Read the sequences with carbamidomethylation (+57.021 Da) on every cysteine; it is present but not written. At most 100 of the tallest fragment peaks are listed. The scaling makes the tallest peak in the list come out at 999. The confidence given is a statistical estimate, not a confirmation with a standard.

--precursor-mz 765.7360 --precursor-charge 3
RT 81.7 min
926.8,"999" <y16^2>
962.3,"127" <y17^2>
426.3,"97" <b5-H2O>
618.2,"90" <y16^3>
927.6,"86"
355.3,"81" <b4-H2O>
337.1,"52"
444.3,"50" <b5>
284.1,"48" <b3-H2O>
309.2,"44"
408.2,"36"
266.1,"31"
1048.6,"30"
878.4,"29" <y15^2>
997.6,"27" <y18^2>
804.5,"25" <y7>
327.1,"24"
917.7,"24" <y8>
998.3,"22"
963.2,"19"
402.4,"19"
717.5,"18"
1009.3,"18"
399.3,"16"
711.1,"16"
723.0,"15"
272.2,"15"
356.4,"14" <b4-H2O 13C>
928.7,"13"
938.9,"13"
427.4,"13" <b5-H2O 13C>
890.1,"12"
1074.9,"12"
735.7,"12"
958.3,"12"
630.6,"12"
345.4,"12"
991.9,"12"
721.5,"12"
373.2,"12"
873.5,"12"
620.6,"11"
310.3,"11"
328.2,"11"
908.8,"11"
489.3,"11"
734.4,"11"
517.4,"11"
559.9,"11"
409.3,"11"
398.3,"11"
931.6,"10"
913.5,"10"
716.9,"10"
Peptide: EATAAPPQDLLDRLSSLDNLR
Assignment confidence: firm
Other possibilities: none in contention
Chemical formula: C97H163N29O35 | Calculated mass: 2294.1866 Da | Mass error: -0.2 ppm | Cleavages seen: 6 of 20

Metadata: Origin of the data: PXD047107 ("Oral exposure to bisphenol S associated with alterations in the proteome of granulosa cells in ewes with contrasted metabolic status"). Taxon: Ovis aries. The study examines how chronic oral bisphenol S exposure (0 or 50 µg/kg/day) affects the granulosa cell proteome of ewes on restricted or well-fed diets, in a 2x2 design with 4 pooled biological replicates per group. Experimental condition: strain: Ile-de-France; material: granulosa cells from preovulatory follicles; fraction: gel band 1. Digested with trypsin. Analysis was carried out on LTQ Orbitrap Velos. Fragment tolerance: 0.5 m/z.